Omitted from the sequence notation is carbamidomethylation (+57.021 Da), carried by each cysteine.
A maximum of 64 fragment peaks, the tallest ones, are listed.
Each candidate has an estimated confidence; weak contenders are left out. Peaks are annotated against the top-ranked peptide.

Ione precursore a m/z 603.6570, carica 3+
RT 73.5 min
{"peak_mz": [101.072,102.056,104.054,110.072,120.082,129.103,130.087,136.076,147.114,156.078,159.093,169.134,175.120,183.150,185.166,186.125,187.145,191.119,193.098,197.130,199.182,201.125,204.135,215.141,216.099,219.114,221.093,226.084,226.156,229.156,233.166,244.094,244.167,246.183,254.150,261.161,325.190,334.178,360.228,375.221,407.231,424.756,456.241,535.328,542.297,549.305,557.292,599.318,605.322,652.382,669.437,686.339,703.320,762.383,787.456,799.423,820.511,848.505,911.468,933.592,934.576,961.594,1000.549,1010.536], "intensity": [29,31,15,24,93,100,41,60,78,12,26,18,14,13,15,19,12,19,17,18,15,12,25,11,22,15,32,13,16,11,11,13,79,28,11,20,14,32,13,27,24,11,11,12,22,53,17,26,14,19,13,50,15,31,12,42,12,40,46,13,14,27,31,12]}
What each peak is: y1-H2O at 129.103; Imm-F at 120.082; y1 at 147.114; Imm-Y at 136.076; b6 at 686.339; y8 at 911.468; b7 at 799.423; y1-NH3 at 130.087; Imm-E at 102.056; y3 at 407.231; b2 at 186.125; b5 at 557.292; y4 at 535.328; y9 at 1010.536; y8(2+) at 456.241
Interpretation: KGEEIEIVGGFDKPYK
Est. probability: 0.95
Error: +7.5 ppm; Cleavages seen: 8 of 15; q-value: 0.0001; Species: Candida albicans; Stretches of unproven order: K1-G2, E3-I5, G9-D12, P14-Y15

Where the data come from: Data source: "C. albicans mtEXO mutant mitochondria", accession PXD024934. Organism of origin: Candida albicans. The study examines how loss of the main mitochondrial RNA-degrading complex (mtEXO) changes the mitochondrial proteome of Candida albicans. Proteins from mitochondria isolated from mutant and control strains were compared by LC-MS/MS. Experimental condition: material: isolated mitochondria; extract: FASP trypsin digest. Digestion: trypsin. Note that the data were acquired on LTQ Orbitrap Elite with HCD fragmentation.